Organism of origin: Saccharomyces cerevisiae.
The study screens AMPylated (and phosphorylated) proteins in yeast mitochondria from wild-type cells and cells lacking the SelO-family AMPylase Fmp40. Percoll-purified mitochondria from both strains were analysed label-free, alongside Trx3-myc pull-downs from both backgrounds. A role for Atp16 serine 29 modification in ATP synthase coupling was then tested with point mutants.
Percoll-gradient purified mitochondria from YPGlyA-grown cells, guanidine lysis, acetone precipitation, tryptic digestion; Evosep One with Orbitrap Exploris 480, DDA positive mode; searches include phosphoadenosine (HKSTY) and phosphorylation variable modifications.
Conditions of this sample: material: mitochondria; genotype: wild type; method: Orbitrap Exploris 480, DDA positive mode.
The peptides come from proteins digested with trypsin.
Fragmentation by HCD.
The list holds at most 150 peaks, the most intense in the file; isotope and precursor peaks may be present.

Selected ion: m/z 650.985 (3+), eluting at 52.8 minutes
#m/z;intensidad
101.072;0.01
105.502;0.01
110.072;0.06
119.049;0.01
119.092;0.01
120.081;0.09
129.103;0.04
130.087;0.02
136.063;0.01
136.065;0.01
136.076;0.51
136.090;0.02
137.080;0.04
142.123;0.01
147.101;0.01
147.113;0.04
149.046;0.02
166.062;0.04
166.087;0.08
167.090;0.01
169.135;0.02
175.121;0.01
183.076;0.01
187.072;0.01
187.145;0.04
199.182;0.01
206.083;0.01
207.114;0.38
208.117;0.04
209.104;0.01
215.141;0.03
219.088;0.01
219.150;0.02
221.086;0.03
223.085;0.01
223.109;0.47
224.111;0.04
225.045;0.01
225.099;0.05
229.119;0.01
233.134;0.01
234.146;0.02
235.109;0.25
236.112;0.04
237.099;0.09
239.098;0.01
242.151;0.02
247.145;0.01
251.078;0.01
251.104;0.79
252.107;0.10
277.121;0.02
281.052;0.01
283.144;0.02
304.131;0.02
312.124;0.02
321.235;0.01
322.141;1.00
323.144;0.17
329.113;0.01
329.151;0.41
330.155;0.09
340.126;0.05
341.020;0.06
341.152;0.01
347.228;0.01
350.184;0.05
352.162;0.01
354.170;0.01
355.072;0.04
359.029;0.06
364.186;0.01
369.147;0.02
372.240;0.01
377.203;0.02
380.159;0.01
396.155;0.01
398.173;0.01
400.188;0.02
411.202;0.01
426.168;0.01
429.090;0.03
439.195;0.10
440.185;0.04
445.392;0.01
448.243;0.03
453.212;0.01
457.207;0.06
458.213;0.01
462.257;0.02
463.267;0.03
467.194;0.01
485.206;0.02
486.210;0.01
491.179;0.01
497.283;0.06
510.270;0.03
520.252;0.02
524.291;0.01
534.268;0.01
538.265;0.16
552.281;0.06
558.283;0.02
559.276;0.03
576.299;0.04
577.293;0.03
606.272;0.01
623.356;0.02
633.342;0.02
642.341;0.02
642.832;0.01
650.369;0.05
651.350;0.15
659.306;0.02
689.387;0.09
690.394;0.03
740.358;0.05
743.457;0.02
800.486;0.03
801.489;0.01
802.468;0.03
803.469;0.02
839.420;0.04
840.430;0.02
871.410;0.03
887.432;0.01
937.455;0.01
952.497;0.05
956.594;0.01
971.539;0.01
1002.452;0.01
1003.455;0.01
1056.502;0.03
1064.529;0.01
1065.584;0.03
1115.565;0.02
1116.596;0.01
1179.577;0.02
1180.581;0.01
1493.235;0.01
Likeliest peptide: ITSDNQLDDM(+15.99)ILQATEK (strong)
Modifications: oxidation on M10; Monoisotopic mass: 1949.9252 Da; Share of listed intensity explained: 8%; From protein: Large ribosomal subunit protein mL50 (MRPL13, Q02204)
What each peak is:
- y1, 147.113
- y3, 377.203
- y4, 448.243
- y5, 576.299
- y6, 689.387
- y7, 802.468
- y9, 1064.529
- y10, 1179.577
- b2, 215.141
- b6, 659.306
- b8, 887.432
- b9, 1002.452
- y1-18, 129.103
- y1-17, 130.087
- y5-18, 558.283
- y5-17, 559.276
- y10-64, 1115.565
- a2, 187.145
- Q immonium, 101.072
- y6 M+1, 690.394
- y7 M+1, 803.469
- b9 M+1, 1003.455
- y10 M+1, 1180.581